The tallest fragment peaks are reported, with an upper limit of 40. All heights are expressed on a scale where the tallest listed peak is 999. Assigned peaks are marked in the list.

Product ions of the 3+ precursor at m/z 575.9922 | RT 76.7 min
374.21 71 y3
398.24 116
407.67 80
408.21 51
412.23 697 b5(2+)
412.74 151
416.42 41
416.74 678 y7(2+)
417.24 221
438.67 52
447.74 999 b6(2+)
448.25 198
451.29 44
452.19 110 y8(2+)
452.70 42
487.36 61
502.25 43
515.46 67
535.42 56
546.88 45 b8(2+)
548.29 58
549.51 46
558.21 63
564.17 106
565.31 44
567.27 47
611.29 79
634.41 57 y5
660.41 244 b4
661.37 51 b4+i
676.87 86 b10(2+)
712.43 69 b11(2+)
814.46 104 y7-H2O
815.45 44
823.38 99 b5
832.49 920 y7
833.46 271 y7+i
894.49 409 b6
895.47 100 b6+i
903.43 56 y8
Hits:
1. [TMTpro]-IAGNYAPTFLAQR, probability 0.99
Mods: a TMTpro tag on the N-terminus | Elemental formula: C73[13C]7H125N19[15N]2O21 | Explained intensity: 75% | Taxon: Streptomyces formicae

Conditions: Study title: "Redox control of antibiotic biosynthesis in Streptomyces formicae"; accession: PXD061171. The sample was obtained from Streptomyces formicae. Protease used: trypsin. Fragmentation by CID; spectra measured on Orbitrap Eclipse. The fragment scans are low resolution (about ±0.5 m/z).